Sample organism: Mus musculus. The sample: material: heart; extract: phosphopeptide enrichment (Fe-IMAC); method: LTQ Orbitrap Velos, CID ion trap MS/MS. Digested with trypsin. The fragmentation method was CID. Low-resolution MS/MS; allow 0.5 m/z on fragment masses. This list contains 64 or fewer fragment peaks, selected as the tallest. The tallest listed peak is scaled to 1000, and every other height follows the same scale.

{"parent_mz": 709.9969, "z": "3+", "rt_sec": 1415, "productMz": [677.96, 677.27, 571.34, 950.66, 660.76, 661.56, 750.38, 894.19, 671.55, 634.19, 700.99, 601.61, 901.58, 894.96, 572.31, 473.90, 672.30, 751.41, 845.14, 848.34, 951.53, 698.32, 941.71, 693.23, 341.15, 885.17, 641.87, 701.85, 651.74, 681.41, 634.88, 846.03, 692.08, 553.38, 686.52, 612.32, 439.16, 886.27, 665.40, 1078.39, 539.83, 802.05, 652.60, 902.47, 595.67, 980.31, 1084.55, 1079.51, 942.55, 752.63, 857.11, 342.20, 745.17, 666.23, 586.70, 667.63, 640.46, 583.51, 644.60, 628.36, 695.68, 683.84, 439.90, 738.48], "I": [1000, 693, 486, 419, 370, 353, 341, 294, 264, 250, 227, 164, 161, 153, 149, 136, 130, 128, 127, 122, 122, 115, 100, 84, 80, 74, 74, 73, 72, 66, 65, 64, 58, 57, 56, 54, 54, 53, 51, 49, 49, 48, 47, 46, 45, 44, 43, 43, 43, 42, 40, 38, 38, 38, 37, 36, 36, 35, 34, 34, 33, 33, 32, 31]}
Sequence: VELGQNGEEKS(+79.97)PSGASHPPK (confidence 90%); or VELGQNGEEKSPS(+79.97)GASHPPK (confidence 5%)
The site of the modification is ambiguous.
Modifications: phosphorylation on S11
Formula: C86H139N26O35P
Monoisotopic mass: 2126.9634 Da
Bond coverage: 6 of 19
Source protein: CapZ-interacting protein (Rcsd1, Q3UZA1)
Protein positions: 58-77
Residues whose order the peaks leave open: V1-E2, L3-G7, S11-S13, G14-H17, P18-K20
Peak identities, taking the likeliest candidate: 341.15 [y3 +PPK], 693.23 [y7], 586.70 [y11++], 950.66 [y18++], 634.19 [y18+++], 698.32 [b7], 1084.55 [b10 +EEK], 473.90 [y10-H3PO4++], 901.58 [y18-H3PO4++], 845.14 [y17-H3PO4++ or b17-H3PO4++], 677.27 [parent-H3PO4+++]